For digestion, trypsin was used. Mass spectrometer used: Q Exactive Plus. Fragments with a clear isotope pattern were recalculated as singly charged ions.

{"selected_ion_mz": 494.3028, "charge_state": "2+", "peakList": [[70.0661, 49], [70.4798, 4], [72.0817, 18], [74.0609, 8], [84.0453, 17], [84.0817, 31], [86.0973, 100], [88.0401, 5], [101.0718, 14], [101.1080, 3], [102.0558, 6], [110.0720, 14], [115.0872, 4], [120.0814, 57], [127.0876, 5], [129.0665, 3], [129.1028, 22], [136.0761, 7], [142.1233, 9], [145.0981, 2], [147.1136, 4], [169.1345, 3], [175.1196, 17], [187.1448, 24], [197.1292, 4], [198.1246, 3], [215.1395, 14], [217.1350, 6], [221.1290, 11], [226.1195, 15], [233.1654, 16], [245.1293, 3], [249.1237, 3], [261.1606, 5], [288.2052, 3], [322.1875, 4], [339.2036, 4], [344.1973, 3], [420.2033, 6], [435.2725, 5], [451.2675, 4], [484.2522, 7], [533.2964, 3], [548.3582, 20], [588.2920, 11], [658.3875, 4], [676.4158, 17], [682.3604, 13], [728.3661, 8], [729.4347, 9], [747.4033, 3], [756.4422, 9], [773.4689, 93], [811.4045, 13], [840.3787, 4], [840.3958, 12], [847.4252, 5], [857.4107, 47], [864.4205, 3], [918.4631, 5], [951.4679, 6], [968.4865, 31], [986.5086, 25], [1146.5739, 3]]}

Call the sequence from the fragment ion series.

Since the precursor at m/z 494.3028 has charge 2+, its neutral mass is 986.591 Da.

With water plus a proton (19.018) as the starting point, the y ladder from the C-terminus reads:
y1 175.1196: +156.1018 = R
y2 322.1875: +147.0679 = F
y3 435.2725: +113.0850 = L/I
y4 548.3582: +113.0857 = L/I
y5 676.4158: +128.0576 = Q
y6 773.4689: +97.0531 = P
End of the y ladder to MH+: 214.13 = a gap that may be L/I + T (this step gives no order)

Sequence with mass gaps: <gap 214.13>PQLLFR. Leu and Ile weigh the same, so both are written L.

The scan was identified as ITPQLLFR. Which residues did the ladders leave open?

214.13 = IT (calculated 214.132)
Total: 986.591 Da calculated, 986.591 Da from the precursor.

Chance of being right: 99%
Peak identities:
ion	m/z
imm(P)	70.07
imm(T)	74.06
imm(Q-NH3)	84.05
imm(L/I)	86.10
imm(Q)	101.07
imm(F)	120.08
y1	175.12
a2	187.14
b2-H2O	197.13
internal-PQ-CO	198.12
b2	215.14
internal-PQ	226.12
internal-LF-CO	233.17
internal-LF	261.16
y2	322.19
internal-PQL	339.20
y3	435.27
y4	548.36
y5	676.42
y6-NH3	756.44
y6	773.47